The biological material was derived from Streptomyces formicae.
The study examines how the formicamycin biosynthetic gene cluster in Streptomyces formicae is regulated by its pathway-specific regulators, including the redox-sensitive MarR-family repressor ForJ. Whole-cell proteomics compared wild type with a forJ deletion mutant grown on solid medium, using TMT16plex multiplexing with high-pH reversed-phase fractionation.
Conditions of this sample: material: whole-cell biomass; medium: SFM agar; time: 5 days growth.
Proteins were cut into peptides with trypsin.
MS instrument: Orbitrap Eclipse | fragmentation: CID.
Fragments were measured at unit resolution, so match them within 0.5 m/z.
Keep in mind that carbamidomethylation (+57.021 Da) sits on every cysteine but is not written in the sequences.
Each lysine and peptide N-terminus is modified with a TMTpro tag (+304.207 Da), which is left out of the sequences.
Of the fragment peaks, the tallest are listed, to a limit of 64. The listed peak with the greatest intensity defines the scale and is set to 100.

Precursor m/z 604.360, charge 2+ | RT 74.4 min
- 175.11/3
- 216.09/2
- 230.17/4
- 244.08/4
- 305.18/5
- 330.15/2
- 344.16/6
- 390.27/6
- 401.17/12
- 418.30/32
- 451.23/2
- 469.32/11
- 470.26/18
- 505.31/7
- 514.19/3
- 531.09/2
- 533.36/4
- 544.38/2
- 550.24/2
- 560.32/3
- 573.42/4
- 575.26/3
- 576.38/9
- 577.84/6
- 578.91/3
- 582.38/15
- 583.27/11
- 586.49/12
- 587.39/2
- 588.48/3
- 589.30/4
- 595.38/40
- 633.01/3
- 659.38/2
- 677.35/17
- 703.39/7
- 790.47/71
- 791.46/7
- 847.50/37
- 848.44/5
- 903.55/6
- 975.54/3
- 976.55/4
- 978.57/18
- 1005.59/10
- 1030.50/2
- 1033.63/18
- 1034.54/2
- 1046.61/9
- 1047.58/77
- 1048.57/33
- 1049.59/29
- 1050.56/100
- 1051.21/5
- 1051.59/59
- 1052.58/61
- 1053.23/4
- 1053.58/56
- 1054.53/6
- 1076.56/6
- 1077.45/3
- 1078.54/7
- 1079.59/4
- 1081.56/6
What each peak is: y1 at 175.11 | y2-NH3 at 344.16 | a1 at 390.27 | y3-NH3 at 401.17 | b1 or y3 at 418.30 | b2 at 505.31 | y4-NH3 at 514.19 | b3-H2O at 588.48 | precursor-H2O²⁺ at 595.38 | b4-H2O at 659.38 | b4 at 677.35 | y6 at 703.39 | y7 or b5 at 790.47 | b6 at 847.50 | b6 13C at 848.44 | a7 at 1005.59 | b7 at 1033.63 | b7 13C at 1034.54
Best hit: LSTALGWR (very high)
PTMs: only the fixed ones; Precursor neutral mass: 1206.705 Da